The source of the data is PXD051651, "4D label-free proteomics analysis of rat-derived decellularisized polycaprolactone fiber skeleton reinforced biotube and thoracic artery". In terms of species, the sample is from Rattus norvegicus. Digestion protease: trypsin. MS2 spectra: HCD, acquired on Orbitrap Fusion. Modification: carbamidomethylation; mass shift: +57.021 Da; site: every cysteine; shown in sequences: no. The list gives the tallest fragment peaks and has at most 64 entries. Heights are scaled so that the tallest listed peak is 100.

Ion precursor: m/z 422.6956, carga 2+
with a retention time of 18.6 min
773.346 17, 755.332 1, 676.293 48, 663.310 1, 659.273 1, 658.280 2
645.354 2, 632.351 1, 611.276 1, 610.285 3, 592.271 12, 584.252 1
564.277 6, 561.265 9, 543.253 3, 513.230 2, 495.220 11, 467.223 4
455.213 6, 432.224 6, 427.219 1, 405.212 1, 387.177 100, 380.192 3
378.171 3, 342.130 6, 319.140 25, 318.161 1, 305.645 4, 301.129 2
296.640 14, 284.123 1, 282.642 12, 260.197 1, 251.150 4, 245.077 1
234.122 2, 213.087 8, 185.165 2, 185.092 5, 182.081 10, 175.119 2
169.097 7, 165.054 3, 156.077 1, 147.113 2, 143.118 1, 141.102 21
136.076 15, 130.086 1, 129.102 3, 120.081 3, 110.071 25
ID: APDELHY
Confidence in the match: 0.99
Mods: none
Molecular formula: C38H53N9O13
Mass error: +0.4 ppm
Bonds covered: 6 of 6
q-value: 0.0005
Source protein: Dolichyl-diphosphooligosaccharide--protein glycosyltransferase subunit 1 (Rpn1, P07153)
Taxon: Rattus norvegicus
Precursor neutral mass: 843.377 Da
Peptide ends: one end was not made by the enzyme
Order taken from the database: none
Fragment assignments:
773.346 17 (y6), 755.332 1 (y6-H2O), 676.293 48 (y5), 663.310 1 (b6), 659.273 1 (unknown), 658.280 2 (y5-H2O)
645.354 2 (unknown), 632.351 1 (unknown), 611.276 1 (unknown), 610.285 3 (unknown), 592.271 12 (int(PDELH)), 584.252 1 (unknown)
564.277 6 (unknown), 561.265 9 (y4), 543.253 3 (y4-H2O), 513.230 2 (unknown), 495.220 11 (int(DELH)), 467.223 4 (unknown)
455.213 6 (int(PDEL)), 432.224 6 (y3), 427.219 1 (unknown), 405.212 1 (unknown), 387.177 100 (y6(2+)), 380.192 3 (int(ELH))
378.171 3 (y6-H2O(2+)), 342.130 6 (int(PDE)), 319.140 25 (y2), 318.161 1 (unknown), 305.645 4 (unknown), 301.129 2 (y2-H2O)
296.640 14 (unknown), 284.123 1 (b3), 282.642 12 (unknown), 260.197 1 (unknown), 251.150 4 (int(LH)), 245.077 1 (int(DE))
234.122 2 (unknown), 213.087 8 (int(PD)), 185.165 2 (unknown), 185.092 5 (int(PD-CO)), 182.081 10 (y1), 175.119 2 (unknown)
169.097 7 (b2), 165.054 3 (unknown), 156.077 1 (unknown), 147.113 2 (unknown), 143.118 1 (unknown), 141.102 21 (a2)
136.076 15 (immonium Y), 130.086 1 (unknown), 129.102 3 (unknown), 120.081 3 (unknown), 110.071 25 (immonium H)